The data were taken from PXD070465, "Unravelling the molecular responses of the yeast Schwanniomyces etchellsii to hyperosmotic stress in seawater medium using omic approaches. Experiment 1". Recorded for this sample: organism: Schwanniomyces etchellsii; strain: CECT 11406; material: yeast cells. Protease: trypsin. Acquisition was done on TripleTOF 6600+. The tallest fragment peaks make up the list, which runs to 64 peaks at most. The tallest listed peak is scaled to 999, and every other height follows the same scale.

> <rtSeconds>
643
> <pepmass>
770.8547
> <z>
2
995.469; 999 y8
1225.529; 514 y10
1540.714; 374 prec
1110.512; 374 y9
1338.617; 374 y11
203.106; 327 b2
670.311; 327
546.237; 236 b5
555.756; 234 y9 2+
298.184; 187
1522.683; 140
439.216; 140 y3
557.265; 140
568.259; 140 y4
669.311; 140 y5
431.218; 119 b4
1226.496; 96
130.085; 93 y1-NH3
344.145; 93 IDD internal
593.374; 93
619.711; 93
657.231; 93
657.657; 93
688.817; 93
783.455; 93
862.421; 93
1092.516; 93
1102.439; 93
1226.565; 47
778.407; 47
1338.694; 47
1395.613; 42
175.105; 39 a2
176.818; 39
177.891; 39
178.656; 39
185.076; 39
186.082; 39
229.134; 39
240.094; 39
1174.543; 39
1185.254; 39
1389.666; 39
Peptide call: TTIDDPQTTEYEK
Certainty: 0.99
PTMs: none; Formula: C65H101N15O28; Calculated monoisotopic mass: 1539.6940 Da; Error: +0.5 ppm; Cleavages seen: 7 of 12; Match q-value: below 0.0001; Measured neutral mass: 1539.695 Da; Residues the ladder does not order: P6-T8, Y11-K13